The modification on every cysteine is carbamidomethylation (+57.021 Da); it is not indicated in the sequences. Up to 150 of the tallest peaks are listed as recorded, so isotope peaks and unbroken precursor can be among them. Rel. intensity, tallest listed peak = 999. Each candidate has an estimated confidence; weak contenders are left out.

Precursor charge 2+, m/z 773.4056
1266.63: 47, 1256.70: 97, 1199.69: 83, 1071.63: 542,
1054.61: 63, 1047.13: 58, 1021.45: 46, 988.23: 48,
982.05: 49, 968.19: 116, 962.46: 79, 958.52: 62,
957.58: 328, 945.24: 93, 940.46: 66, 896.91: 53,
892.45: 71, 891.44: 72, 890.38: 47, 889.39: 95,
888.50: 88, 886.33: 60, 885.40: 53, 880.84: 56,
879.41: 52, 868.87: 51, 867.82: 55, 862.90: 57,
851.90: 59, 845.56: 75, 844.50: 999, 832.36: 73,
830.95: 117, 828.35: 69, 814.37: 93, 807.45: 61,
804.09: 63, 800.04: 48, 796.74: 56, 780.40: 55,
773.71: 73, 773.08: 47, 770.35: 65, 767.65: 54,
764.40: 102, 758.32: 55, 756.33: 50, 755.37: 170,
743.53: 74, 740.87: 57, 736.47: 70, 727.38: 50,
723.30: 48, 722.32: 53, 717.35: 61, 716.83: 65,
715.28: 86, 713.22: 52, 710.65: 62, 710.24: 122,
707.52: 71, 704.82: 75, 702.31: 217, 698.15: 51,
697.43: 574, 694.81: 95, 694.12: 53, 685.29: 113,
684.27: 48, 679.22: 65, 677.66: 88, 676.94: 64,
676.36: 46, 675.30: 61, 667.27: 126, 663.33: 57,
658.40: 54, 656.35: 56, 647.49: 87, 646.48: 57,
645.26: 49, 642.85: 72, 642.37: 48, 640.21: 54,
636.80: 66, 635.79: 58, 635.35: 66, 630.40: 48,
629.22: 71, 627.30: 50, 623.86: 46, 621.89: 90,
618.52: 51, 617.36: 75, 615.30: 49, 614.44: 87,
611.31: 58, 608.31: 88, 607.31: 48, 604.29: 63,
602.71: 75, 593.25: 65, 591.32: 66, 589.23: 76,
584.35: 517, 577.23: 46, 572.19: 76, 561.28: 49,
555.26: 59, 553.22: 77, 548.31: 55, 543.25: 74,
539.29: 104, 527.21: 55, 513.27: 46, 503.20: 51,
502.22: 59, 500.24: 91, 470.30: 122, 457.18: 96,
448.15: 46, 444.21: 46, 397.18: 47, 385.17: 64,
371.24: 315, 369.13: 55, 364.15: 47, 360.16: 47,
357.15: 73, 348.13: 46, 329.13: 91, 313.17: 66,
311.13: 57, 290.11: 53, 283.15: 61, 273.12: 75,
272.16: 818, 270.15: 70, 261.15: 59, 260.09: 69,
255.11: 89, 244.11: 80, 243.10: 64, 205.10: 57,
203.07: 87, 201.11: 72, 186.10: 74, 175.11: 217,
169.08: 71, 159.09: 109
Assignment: DSSGQNLFINVVPR - 0.99
PTMs: none
Monoisotopic mass: 1544.7947 Da
Precursor error: +1.3 ppm
Cleavages seen: 9 of 13
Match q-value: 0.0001
Organism: Toxoplasma gondii
Precursor neutral mass: 1544.797 Da
Order taken from the database: D1-S2, N10-V11, V12-R14
Fragment matches:
y7	844.50
y6	697.43
y9	1071.63
y5	584.35
y8	957.58
y3	371.24
b7	702.31
b7-NH3	685.29
prec-H2O++	764.40
y11	1256.70
b2	203.07
y10	1199.69
b9	962.46
b6-NH3	572.19
b8-NH3	832.36
y9-NH3	1054.61

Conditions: The sample comes from Toxoplasma gondii ME49. Recorded for this sample: extract: streptavidin enrichment of biotinylated proteins, in-gel tryptic digest. Proteins were subjected to digestion with trypsin.